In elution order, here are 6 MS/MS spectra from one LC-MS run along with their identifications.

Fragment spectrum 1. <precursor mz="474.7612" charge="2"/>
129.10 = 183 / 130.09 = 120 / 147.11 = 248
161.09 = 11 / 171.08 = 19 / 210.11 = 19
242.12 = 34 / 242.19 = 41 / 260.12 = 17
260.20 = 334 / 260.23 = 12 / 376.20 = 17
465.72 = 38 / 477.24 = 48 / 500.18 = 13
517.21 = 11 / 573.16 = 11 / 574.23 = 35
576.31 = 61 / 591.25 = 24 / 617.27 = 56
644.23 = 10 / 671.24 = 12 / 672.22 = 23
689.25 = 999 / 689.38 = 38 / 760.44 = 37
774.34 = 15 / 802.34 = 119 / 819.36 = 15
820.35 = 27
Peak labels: 376.20 -> y4, 477.24 -> y5, 576.31 -> y6, 760.44 -> y8, 260.12 -> b3, 171.08 -> b2-H2O, 242.12 -> b3-H2O, 161.09 -> a2
Ranked matches: {"STALVTGGSR": "90%"}

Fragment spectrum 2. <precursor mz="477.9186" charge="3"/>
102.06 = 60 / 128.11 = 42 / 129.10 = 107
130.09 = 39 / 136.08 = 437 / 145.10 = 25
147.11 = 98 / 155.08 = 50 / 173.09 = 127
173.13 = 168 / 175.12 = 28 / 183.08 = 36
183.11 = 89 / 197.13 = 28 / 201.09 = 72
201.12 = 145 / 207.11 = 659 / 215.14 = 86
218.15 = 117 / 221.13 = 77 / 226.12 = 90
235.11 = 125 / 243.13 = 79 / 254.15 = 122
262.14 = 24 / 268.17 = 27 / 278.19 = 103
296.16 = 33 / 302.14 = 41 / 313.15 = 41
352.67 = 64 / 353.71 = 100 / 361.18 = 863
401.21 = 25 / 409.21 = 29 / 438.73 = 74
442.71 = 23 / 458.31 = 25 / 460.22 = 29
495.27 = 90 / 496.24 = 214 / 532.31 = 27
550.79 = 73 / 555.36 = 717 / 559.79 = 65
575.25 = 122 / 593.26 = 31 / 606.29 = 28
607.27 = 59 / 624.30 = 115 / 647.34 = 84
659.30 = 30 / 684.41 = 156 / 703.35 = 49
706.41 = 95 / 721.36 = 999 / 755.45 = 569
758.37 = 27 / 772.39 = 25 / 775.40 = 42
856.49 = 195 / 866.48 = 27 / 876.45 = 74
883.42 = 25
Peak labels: 147.11 -> y1, 218.15 -> y2, 532.31 -> y5, 647.34 -> y6, 775.40 -> y7, 876.45 -> y8, 438.73 -> y8++, 495.27 -> y9++, 559.79 -> y10++, 201.09 -> b2, 129.10 -> y1-H2O, 130.09 -> y1-NH3, 201.12 -> y2-NH3, 758.37 -> y7-NH3, 550.79 -> y10-H2O++, 183.08 -> b2-H2O, 296.16 -> b3-H2O, 102.06 -> a1, 173.09 -> a2
Ranked matches: {"EAIELTQDAKDAK": "99%"}
Likely co-fragmented peptide: AYPQSFDK (2+), giving 235.11 -> b2, 262.14 -> y2, 409.21 -> y3, 460.22 -> b4, 496.24 -> y4, 624.30 -> y5, 721.36 -> y6

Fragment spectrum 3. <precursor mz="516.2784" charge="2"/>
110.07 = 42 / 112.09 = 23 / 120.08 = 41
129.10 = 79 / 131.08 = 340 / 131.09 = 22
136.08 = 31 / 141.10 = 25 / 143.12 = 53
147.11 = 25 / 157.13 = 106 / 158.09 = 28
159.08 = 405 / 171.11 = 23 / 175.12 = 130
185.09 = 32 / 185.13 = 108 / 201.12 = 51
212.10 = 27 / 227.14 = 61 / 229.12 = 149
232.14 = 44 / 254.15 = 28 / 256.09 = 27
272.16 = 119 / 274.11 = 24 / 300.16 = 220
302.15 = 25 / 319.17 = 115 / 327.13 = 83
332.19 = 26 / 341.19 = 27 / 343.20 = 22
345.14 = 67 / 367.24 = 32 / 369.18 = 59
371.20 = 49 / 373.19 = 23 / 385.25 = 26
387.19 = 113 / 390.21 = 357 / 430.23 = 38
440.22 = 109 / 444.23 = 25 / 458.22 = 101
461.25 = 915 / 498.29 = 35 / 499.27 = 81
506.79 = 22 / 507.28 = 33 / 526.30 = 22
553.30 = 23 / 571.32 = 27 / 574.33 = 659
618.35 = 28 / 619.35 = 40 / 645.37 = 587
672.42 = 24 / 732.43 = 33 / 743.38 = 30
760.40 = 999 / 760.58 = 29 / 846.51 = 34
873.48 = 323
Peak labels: 175.12 -> y1, 232.14 -> y2, 319.17 -> y3, 390.21 -> y4, 461.25 -> y5, 574.33 -> y6, 645.37 -> y7, 760.40 -> y8, 873.48 -> y9, 159.08 -> b2, 272.16 -> b3, 387.19 -> b4, 458.22 -> b5, 571.32 -> b6, 158.09 -> y1-NH3, 302.15 -> y3-NH3, 373.19 -> y4-NH3, 444.23 -> y5-NH3, 254.15 -> b3-H2O, 369.18 -> b4-H2O, 440.22 -> b5-H2O, 553.30 -> b6-H2O, 131.08 -> a2, 430.23 -> a5, 157.13 -> int AL-CO, 185.13 -> int AL, 201.12 -> int LD-CO, 229.12 -> int LD, 300.16 -> int ALD, 343.20 -> int LAAS, 371.20 -> int ALDA, 112.09 -> imm. R-NH3
Ranked matches: {"SALDALAASGR": "99%"}

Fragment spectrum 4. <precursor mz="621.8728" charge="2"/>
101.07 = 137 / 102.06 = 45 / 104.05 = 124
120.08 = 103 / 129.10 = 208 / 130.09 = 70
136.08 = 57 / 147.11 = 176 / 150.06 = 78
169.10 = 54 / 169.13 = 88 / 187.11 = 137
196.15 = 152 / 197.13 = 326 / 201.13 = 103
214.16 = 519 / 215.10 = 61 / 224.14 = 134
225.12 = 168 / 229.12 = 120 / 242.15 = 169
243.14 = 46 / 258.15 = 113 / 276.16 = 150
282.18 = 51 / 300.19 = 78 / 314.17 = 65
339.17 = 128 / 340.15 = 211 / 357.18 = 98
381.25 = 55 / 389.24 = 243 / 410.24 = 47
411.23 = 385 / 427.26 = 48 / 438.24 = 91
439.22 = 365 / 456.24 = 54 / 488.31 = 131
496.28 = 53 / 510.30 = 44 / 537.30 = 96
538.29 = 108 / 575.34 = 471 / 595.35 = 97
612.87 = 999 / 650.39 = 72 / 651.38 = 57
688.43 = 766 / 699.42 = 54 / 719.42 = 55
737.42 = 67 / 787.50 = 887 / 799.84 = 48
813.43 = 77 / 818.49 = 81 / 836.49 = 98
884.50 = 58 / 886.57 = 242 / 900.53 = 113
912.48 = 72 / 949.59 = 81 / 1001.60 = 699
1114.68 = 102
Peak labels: 147.11 -> y1, 276.16 -> y2, 389.24 -> y3, 488.31 -> y4, 575.34 -> y5, 688.43 -> y6, 787.50 -> y7, 886.57 -> y8, 1001.60 -> y9, 1114.68 -> y10, 242.15 -> b2, 357.18 -> b3, 456.24 -> b4, 129.10 -> y1-H2O, 130.09 -> y1-NH3, 258.15 -> y2-H2O, 224.14 -> b2-H2O, 225.12 -> b2-NH3, 339.17 -> b3-H2O, 340.15 -> b3-NH3, 438.24 -> b4-H2O, 439.22 -> b4-NH3, 537.30 -> b5-H2O, 538.29 -> b5-NH3, 650.39 -> b6-H2O, 651.38 -> b6-NH3, 737.42 -> b7-H2O, 836.49 -> b8-H2O, 101.07 -> a1, 214.16 -> a2, 612.87 -> p-H2O++, 169.10 -> int SV-H2O, 187.11 -> int SV, 201.13 -> int LS, 215.10 -> int DV, 229.12 -> int LD, 243.14 -> int LE, 282.18 -> int VLS-H2O, 300.19 -> int VLS, 314.17 -> int DVV, 427.26 -> int LDVV, 102.06 -> imm. E
Ranked matches: {"QLDVVLSVLEK": "99%"}

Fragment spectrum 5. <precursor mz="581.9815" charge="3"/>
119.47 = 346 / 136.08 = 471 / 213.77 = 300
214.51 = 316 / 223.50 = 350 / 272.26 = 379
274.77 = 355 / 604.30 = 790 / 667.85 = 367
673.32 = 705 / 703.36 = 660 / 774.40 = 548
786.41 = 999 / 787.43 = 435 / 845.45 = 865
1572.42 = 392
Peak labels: 604.30 -> y5, 703.36 -> y6, 774.40 -> y7, 845.45 -> y8, 673.32 -> b6, 786.41 -> b7
Ranked matches: {"IGFEPELLAAVDEVNK": "90%"}

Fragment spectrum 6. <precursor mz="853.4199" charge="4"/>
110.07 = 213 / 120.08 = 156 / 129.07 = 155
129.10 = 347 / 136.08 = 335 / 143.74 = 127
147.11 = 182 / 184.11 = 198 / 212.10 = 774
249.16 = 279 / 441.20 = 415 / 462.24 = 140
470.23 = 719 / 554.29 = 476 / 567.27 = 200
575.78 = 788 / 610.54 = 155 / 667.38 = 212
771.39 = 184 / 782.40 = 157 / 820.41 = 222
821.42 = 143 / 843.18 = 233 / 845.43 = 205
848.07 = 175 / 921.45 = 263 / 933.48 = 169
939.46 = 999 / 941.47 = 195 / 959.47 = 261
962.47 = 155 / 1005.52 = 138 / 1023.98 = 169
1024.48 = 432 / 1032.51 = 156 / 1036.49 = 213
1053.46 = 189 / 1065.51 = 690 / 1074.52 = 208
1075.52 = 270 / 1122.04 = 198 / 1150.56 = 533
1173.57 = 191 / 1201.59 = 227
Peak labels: 147.11 -> y1, 939.46 -> y8, 470.23 -> y8++, 1150.56 -> y10, 575.78 -> y10++, 441.20 -> b4, 554.29 -> b5, 667.38 -> b6, 782.40 -> b7, 820.41 -> b15++, 959.47 -> b17++, 1023.98 -> b18++, 1074.52 -> b19++, 129.10 -> y1-H2O, 921.45 -> y8-H2O, 1036.49 -> y9-NH3, 567.27 -> y10-NH3++, 1065.51 -> b19-H2O++, 1122.04 -> b20-H2O++, 129.07 -> int AG, 184.11 -> int PN-CO, 212.10 -> int PN, 110.07 -> imm. H, 136.08 -> imm. Y
Ranked matches: {"[Gln->pyro-Glu]-QITDLLDAAGMKYHVYDETIPNPTDENVHK": "90%"}

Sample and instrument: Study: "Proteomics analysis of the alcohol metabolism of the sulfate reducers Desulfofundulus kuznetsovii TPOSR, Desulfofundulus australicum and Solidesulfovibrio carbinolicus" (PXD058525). Mid-exponential cells pelleted, sonicated, reduced (DTT), urea-denatured, acrylamide-alkylated, protein aggregation capture on magnetic beads, on-bead trypsin digestion, C8 cleanup; label-free nLC-MS/MS on Orbitrap Exploris 480. The sample: material: cells; genotype: wild type; treatment: electron donor: methanol; dose: 20 mM; medium: sulfate basal medium with cobalt and vitamin B12; time: mid-exponential phase. Peptides were produced with trypsin as the protease. Instrument used: Orbitrap Exploris 480. Fragmentation used: HCD.